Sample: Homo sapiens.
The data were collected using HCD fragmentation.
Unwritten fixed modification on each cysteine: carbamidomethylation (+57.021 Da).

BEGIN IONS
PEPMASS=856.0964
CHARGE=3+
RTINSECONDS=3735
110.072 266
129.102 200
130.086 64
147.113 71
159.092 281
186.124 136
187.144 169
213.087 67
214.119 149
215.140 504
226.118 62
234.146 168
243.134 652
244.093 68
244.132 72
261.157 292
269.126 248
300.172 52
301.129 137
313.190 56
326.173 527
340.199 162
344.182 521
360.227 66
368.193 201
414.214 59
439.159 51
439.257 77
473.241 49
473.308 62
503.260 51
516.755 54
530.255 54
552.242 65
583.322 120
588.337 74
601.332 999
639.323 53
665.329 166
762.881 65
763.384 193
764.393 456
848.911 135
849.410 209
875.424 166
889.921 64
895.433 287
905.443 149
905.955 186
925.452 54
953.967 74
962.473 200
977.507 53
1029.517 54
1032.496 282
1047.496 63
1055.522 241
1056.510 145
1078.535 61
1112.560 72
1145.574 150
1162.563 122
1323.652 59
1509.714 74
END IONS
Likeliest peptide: IETLWNLGDHELLHMYPGNVSK
Certainty: 0.99
Precursor mass error: -0.5 ppm
From protein: DNA polymerase subunit gamma-2 (POLG2, Q9UHN1)
Precursor neutral mass: 2565.267 Da
Residues whose order the peaks leave open: I1-E2, G8-D9, H10-L12, P17-V20
Peaks accounted for:
110.072	imm. H
129.102	y1-H2O
130.086	y1-NH3
147.113	y1
159.092	imm. W
186.124	NV-CO internal
214.119	NV internal
215.140	a2
234.146	y2
243.134	b2
244.132	y5-NH3^2+
269.126	PGN internal
300.172	LW internal
301.129	WN internal
326.173	b3-H2O
344.182	b3
368.193	PGNV internal
414.214	LWN internal
439.159	GDHE internal
439.257	b4-H2O
516.755	y9^2+
583.322	y6-H2O
601.332	y6
762.881	y13^2+
764.393	y7
848.911	y15^2+
849.410	y15^2+ 13C
895.433	y8
905.443	y16^2+
953.967	y17-NH3^2+
962.473	y17^2+
1032.496	y9
1055.522	y18^2+
1145.574	y10
1162.563	y20^2+